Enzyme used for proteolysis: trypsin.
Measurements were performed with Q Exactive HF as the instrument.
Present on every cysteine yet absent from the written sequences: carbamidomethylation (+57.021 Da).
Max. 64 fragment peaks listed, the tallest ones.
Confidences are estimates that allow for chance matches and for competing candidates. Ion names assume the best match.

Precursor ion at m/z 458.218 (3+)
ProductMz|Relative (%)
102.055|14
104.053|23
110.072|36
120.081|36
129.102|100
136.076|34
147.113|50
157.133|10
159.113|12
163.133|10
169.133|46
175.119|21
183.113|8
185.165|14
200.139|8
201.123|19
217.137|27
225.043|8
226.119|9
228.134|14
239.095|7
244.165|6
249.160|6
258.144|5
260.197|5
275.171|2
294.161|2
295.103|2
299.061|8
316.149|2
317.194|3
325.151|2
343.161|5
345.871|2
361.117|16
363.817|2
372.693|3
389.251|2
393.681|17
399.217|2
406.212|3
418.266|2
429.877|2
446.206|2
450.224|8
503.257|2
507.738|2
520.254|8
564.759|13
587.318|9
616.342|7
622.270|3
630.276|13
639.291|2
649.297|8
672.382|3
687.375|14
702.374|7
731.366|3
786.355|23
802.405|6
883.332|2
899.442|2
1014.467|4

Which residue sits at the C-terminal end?
That is lysine (K).

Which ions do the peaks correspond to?
147.11	y1 +K
406.21	y3 +CV
520.25	y4 +N
649.30	y5 +E
325.15	y5++
786.36	y6 +H
393.68	y6++
899.44	y7 +I
450.22	y7++
1014.47	y8 +D
507.74	y8++
564.76	y9++ +N
630.28	y10++ +M
129.10	y1-H2O
316.15	y5-H2O++
217.14	a2
343.16	internal NDI
361.12	internal MND
102.06	immonium E
104.05	immonium M
110.07	immonium H

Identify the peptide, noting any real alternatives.
IMNDIHENCVK (0.99)